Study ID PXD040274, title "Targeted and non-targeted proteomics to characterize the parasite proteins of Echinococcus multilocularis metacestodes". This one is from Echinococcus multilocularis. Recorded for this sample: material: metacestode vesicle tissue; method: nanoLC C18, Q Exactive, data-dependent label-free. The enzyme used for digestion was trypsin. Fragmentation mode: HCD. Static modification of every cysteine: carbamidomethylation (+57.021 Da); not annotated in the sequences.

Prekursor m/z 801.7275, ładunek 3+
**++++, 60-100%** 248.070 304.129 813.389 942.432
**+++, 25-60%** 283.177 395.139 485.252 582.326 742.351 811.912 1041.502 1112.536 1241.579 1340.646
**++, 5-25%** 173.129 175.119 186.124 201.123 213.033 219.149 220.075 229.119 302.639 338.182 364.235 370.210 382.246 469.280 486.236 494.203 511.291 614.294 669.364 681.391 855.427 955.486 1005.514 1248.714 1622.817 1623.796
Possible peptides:
* SCFVSLSPGKVEAVEAQEFYR - 0.99
Modifications: only the fixed ones | Chemical formula: C107H163N27O34S | Mass error: +1.3 ppm | Intensity explained: 81% | Backbone bonds with an ion: 16 of 20 | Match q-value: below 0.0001 | Taxon: Echinococcus multilocularis | Neutral mass: 2402.161 Da | Order not shown by the fragments: S1-C2, S5-L6, P8-K10
Fragment matches: b2 at 248.070 | y6 at 813.389 | y7 at 942.432 | internal-PGK at 283.177 | b3 at 395.139 | y10 at 1241.579 | y9 at 1112.536 | y14++ at 811.912 | y11 at 1340.646 | y8 at 1041.502 | internal-PGKVEA at 582.326 | y5 at 742.351 | y3 at 485.252 | y1 at 175.119 | y15++ at 855.427 | y4 at 614.294 | internal-PGKV at 382.246 | internal-SL at 201.123 | y17++ at 955.486 | a2 at 220.075 | internal-SPGK at 370.210 | internal-GK at 186.124 | internal-PGKVE at 511.291 | y14 at 1622.817 | y2 at 338.182 | internal-SL-CO at 173.129 | b4 at 494.203 | internal-VE at 229.119